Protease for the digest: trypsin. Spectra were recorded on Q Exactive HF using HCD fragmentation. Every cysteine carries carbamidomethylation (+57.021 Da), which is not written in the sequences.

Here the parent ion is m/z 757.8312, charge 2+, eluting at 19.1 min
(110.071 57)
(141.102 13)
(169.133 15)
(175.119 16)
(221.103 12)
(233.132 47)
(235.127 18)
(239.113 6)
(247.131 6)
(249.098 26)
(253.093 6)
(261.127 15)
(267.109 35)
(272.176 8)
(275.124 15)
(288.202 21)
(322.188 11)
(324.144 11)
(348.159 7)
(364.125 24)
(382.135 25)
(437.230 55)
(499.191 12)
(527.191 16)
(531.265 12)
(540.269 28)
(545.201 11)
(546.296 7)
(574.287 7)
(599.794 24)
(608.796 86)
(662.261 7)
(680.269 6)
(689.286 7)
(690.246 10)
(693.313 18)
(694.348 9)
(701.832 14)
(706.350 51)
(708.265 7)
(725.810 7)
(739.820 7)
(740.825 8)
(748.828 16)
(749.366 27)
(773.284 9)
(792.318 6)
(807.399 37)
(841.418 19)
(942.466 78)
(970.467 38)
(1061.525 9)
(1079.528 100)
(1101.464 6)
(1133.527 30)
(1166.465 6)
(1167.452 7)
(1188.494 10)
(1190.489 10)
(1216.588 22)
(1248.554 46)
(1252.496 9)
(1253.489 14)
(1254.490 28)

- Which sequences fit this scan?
  EHDYYTPTGEFR (99%)

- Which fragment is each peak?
  imm. H: 110.071
y1: 175.119
a2: 239.113
b2-H2O: 249.098
b2: 267.109
y2: 322.188
b3-H2O: 364.125
b3: 382.135
b4-H2O: 527.191
b4: 545.201
a5: 680.269
b5-H2O: 690.246
y11(2+): 693.313
y6: 706.350
b5: 708.265
precursor-H2O(2+): 748.828
y7: 807.399
y8: 970.467
y9: 1133.527
y10: 1248.554

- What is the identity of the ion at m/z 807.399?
  The annotation at m/z 807.399 is y7, which stands for the last 7 residues (TPTGEFR), charge 1+.

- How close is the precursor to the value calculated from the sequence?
  Error in ppm: +0.3 (calculated m/z 757.8310).

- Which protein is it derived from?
  Dolichyl-diphosphooligosaccharide--protein glycosyltransferase subunit STT3A (stt3a, A0A8D3EFH8), residues 650 to 661; it is shared, with other genes numbering 2.

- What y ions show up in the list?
  y1, y2, y6, y7, y8, y9, y10 and y11.